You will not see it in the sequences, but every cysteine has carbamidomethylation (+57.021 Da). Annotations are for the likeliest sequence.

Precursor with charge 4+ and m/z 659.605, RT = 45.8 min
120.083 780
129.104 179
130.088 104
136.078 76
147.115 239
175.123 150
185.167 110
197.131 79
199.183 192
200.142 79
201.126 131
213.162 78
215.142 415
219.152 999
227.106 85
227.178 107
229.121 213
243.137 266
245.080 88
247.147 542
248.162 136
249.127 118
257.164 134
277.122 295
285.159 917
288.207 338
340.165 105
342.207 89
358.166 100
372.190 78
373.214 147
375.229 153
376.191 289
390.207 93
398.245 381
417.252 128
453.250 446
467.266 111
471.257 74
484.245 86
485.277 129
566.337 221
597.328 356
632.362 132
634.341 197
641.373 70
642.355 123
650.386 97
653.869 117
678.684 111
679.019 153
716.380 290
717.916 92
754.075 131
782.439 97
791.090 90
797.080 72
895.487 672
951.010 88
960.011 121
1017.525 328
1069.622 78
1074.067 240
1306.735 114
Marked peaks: 147.115: y1 +K; 373.214: y3 +PE; 1306.735: y11; 653.869: y11^2; 717.916: y12^2 +K; 782.439: y13^2 +E; 895.487: y15^2 +PE; 597.328: y15^3; 960.011: y16^2 +E; 1017.525: y17^2 +D; 678.684: y17^3; 1074.067: y18^2 +L; 716.380: y18^3; 754.075: y19^3 +I; 247.147: b2 +VF; 376.191: b3 +E; 129.104: y1-18; 130.088: y1-17; 951.010: y16-18^2; 219.152: a2; 199.183: int. IL-28; 201.126: int. LD-28; 215.142: int. EI-28; 227.106: int. EP; 227.178: int. IL; 229.121: int. LD; 243.137: int. EI; 245.080: int. DE; 249.127: int. FE-28; 277.122: int. FE; 342.207: int. ILD; 358.166: int. LDE; 390.207: int. FEI; 484.245: int. PEEK; 120.083: Imm-F; 679.019: y17^3 13C
Peptide call: VFEILDEPEEKPDQVQRPLPEK 99%
Modified residues: none | Calculated monoisotopic mass: 2634.3541 Da | Share of listed intensity explained: 64% | Protein: ABC transporter ATP-binding protein (RAK27_16600, A0AAW9K380) | Residues: 325-346 | Protein's organism: Carnobacterium maltaromaticum | Order not fixed by the main ion series: V1-F2, P8-E9, P12-L19, P20-E21

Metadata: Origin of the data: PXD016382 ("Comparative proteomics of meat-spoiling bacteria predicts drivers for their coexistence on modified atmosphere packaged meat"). Enzyme: trypsin. The fragmentation method was HCD, and the measurements were made on Q Exactive HF-X.